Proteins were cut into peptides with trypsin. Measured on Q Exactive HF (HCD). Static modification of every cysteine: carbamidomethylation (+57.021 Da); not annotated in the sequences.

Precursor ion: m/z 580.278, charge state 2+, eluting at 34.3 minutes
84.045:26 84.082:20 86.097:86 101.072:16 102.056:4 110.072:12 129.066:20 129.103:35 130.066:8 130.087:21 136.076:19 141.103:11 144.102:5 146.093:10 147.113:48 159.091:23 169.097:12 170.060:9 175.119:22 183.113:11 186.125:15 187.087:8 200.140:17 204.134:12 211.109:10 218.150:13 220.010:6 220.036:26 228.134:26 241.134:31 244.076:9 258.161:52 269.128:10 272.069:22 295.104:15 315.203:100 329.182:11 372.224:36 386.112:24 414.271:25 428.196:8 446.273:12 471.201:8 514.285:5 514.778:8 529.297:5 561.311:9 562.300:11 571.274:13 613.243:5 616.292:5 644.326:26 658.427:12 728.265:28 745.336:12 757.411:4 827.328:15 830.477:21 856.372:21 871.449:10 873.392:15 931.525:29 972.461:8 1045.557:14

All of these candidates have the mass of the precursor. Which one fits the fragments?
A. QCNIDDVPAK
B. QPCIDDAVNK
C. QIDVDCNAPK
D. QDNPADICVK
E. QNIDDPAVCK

The answer is A. b and y ions matched: 8 for A, 1 for B, 3 for C, 1 for D and 1 for E.

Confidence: 0.99
What each peak is: [(147.113, "y1"), (218.150, "y2"), (315.203, "y3"), (414.271, "y4"), (529.297, "y5"), (644.326, "y6"), (757.411, "y7"), (871.449, "y8"), (129.103, "y1-H2O"), (130.087, "y1-NH3"), (200.140, "y2-H2O"), (272.069, "b2-NH3"), (386.112, "b3-NH3"), (613.243, "b5-H2O"), (728.265, "b6-H2O"), (827.328, "b7-H2O"), (101.072, "a1"), (571.274, "precursor-H2O^2"), (84.045, "Imm-Q-NH3"), (84.082, "Imm-K-NH3"), (86.097, "Imm-L/I")]
Apparently also in the isolation window: INTGDLVNGKK (2+, m/z 579.83): b2 228.134, b3 329.182, y4 446.273, y6 658.427, y8 830.477, y9 931.525